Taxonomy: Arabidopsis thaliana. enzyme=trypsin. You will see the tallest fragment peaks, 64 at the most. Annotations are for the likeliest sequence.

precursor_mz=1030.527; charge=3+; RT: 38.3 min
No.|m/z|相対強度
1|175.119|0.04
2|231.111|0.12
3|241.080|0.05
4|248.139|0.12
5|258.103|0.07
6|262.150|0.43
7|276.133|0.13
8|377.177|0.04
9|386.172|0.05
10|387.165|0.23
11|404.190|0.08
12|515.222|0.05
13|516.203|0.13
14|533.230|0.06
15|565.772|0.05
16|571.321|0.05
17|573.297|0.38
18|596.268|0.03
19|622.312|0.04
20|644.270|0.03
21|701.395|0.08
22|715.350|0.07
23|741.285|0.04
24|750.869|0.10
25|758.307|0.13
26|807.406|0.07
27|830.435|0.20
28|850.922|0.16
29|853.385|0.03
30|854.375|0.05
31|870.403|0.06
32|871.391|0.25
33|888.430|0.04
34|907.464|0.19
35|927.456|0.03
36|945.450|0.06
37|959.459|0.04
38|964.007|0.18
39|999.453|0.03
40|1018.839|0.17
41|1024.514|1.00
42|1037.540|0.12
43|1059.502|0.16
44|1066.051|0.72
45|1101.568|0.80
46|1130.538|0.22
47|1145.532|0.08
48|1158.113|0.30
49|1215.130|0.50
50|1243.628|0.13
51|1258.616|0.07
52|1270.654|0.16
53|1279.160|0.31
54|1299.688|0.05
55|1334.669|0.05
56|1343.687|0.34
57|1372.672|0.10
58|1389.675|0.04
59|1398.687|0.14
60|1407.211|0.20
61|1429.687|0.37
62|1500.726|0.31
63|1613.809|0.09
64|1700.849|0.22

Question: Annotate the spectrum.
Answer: 175.119 y(1); 248.139 a(2); 262.150 y(2); 276.133 b(2); 377.177 y(3); 387.165 b(3)-17; 404.190 b(3); 515.222 b(4)-18; 516.203 b(4)-17; 533.230 b(4); 565.772 y(10)^2; 573.297 y(5); 622.312 y(11)^2; 644.270 b(5)-17; 701.395 y(6); 715.350 y(13)^2; 750.869 y(14)^2; 758.307 b(6)-17; 807.406 y(15)^2; 830.435 y(7); 850.922 y(16)^2; 870.403 b(7)-18; 871.391 b(7)-17; 907.464 y(17)^2; 927.456 y(8)-18; 945.450 y(8); 959.459 b(8); 964.007 y(18)^2; 999.453 b(9)-17; 1024.514 parent-18^3; 1037.540 y(19)^2; 1059.502 y(9); 1066.051 y(20)^2; 1101.568 y(21)^2; 1130.538 y(10); 1145.532 b(10)-18; 1158.113 y(22)^2; 1215.130 y(23)^2; 1243.628 y(11); 1258.616 b(11)-18; 1270.654 y(24)-17^2; 1279.160 y(24)^2; 1334.669 y(25)-18^2; 1343.687 y(25)^2; 1372.672 y(12); 1429.687 y(13); 1500.726 y(14); 1613.809 y(15); 1700.849 y(16)

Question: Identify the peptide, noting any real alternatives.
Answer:
1. QFQEQNLAGFLLSLAGELANDEKPVDSR: 0.99

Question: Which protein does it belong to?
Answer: Importin subunit beta-1 (KPNB1, Q9FJD4), residues 29 to 56.

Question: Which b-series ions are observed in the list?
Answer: b2, b3, b4 and b8.

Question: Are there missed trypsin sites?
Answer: No missed sites.